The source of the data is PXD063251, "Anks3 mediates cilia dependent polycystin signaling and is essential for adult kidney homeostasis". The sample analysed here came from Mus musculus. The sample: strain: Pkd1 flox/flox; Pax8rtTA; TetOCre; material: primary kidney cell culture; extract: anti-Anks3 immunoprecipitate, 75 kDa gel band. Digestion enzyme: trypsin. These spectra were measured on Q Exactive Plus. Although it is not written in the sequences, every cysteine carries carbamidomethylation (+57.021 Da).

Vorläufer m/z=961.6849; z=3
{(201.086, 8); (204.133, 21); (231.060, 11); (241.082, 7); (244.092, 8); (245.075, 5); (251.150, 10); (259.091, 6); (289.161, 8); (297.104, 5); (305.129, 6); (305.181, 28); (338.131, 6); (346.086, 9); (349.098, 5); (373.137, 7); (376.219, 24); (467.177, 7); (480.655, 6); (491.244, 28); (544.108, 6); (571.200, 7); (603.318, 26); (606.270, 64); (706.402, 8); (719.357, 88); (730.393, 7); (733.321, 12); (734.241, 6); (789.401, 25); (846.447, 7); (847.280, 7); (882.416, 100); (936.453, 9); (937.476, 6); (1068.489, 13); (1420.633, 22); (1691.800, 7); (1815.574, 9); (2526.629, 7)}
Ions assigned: 204.133 [y2 +GK], 305.181 [y3 +T], 376.219 [y4 +A], 491.244 [y5 +D], 606.270 [y6 +D], 719.357 [y7 +L], 882.416 [y8 +Y], 1068.489 [y9 +W], 244.092 [b3 +GDA], 373.137 [b4 +E], 847.280 [b8], 571.200 [b6-18], 201.086 [int(AE)], 231.060 [int(DD)], 241.082 [int(EE-18)], 245.075 [int(DE)], 259.091 [int(EE)], 346.086 [int(DDD)]
Interpretation: GDAETDEEDDYDDDDDWYLDDATGK - good
Modifications: none; Elemental formula: C118H159N27O58; Theoretical neutral mass: 2882.0322 Da; Precursor mass error: +0.2 ppm; Explained intensity: 68%; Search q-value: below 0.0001; Source protein: Serine/threonine-protein kinase RIO1 (Riok1, Q922Q2); Location: 53-77; Observed mass: 2882.033 Da